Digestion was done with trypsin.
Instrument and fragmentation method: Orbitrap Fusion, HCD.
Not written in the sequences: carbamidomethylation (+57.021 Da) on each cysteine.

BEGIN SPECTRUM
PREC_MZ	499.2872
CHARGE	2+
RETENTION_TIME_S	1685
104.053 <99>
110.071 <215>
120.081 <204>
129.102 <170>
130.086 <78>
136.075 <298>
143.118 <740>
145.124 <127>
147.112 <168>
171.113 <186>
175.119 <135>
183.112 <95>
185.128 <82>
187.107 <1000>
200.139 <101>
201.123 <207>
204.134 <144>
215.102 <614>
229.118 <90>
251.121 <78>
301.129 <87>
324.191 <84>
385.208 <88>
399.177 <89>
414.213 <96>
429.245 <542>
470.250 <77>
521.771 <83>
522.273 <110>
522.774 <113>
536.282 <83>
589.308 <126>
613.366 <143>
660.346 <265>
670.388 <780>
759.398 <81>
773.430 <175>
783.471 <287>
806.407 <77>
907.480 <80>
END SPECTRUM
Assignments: 187.107: a(2), 670.388: y(7), 143.118: int. IG-CO, 215.102: b(2), 429.245: y(4), 783.471: y(8), 201.123: y(2)-NH3, 171.113: int. IG, 129.102: y(1)-H2O, 147.112: y(1), 613.366: y(6), 200.139: y(2)-H2O, 385.208: b(4), 185.128: int. LA, 130.086: y(1)-NH3
Proposed sequence: DVIGLAPNAK, 0.99
Theoretical neutral mass: 996.5604 Da
Mass error: -0.5 ppm
Intensity explained: 63%
Bonds covered: 5 of 9
Neutral mass: 996.560 Da
Residues the ladder does not order: D1-V2, L5-A6, P7-A9